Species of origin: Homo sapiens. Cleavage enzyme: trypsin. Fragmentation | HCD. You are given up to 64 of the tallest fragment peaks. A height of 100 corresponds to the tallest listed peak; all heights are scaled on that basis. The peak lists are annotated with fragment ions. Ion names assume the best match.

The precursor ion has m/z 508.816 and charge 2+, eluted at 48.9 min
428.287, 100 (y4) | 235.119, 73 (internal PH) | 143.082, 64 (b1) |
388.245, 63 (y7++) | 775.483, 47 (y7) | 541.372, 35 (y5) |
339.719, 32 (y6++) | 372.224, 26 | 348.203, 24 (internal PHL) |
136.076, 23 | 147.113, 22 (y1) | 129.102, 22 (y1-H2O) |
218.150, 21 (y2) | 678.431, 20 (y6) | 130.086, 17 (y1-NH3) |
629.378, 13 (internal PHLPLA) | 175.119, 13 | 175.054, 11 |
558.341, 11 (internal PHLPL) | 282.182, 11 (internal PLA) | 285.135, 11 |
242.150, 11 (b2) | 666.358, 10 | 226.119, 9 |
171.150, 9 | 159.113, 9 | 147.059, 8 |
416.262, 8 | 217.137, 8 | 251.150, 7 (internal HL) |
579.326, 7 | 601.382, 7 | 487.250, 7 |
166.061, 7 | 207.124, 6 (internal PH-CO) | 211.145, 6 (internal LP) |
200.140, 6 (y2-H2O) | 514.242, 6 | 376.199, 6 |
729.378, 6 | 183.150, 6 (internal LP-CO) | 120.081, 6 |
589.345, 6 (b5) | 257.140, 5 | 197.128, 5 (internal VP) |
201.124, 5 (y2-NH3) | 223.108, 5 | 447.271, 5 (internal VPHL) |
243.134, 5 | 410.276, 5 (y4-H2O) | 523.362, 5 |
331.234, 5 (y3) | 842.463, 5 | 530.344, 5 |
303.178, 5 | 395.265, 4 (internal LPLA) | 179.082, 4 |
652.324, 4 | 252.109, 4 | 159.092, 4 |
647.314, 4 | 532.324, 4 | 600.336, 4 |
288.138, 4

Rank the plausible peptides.
(+43.01)-VVPHLPLAK
Reliability: confident

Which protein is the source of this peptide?
Zinc finger ZZ-type and EF-hand domain-containing protein 1 (ZZEF1, O43149), residues 2818 to 2826.

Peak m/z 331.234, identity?
m/z 331.234 is assigned as y3, that is, the last 3 residues (LAK), charge 1+.

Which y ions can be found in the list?
y1, y2, y3, y4, y5, y6 and y7.